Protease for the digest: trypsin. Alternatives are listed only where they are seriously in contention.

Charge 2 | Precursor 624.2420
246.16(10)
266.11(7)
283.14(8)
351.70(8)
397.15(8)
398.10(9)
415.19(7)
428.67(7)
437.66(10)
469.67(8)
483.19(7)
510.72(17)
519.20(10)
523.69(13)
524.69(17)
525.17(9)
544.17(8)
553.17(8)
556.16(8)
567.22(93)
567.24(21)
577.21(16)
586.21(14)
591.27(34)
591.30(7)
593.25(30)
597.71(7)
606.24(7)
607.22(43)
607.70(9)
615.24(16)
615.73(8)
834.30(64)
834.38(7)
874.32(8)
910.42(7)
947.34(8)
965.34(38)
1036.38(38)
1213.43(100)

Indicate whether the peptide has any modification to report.
Yes, this peptide has phosphorylation on Y5.

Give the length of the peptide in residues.
Length: 10 residues.

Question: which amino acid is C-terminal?
R, arginine.

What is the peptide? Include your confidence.
NPAMY[Phospho]SEEAR
Confidence: almost certain

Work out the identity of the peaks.
y2+ = 246.16, b3-NH3+ = 266.11, b3+ = 283.14, b4-NH3+ = 397.15, y9++ = 567.22, y5+ = 591.27, prec-H2O++ = 615.24, prec-NH3++ = 615.73, y6+ = 834.30, y7-H2O+ = 947.34, y7+ = 965.34, y8+ = 1036.38